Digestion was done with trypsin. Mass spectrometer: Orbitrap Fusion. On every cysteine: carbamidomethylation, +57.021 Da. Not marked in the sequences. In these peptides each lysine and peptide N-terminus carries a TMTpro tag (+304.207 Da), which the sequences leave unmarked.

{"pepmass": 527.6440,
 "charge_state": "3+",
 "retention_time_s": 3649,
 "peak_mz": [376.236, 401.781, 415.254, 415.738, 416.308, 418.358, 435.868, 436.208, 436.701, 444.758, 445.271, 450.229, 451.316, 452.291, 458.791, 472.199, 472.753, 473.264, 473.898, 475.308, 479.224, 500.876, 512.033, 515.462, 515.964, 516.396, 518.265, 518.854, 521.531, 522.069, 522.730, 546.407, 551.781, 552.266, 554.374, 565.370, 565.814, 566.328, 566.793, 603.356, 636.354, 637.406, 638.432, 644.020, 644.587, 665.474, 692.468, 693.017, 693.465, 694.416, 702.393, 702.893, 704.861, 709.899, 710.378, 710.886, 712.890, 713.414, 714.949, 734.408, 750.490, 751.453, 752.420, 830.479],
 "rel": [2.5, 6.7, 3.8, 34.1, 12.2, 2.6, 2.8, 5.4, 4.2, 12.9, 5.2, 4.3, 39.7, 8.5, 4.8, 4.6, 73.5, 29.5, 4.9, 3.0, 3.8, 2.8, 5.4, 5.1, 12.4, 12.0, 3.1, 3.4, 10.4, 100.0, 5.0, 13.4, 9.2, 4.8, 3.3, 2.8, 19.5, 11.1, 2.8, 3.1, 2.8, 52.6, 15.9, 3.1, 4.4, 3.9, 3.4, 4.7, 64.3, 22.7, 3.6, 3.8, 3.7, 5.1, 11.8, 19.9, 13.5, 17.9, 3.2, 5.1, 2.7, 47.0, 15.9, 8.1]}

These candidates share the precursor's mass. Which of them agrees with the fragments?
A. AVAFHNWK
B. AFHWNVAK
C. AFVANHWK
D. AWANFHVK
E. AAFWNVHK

A, AVAFHNWK. The b and y ions that match come to 11 for A, 3 for B, 6 for C, 3 for D and 3 for E.

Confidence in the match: very strong, 99%
Ions assigned:
y(3)²⁺	376.236
b(5)²⁺	415.738
y(4)²⁺	444.758
y(1)	451.316
b(6)²⁺	472.753
b(2)	475.308
b(7)²⁺	565.814
y(7)²⁺	603.356
y(2)	637.406
y(3)-NH3	734.408
y(3)	751.453
b(5)	830.479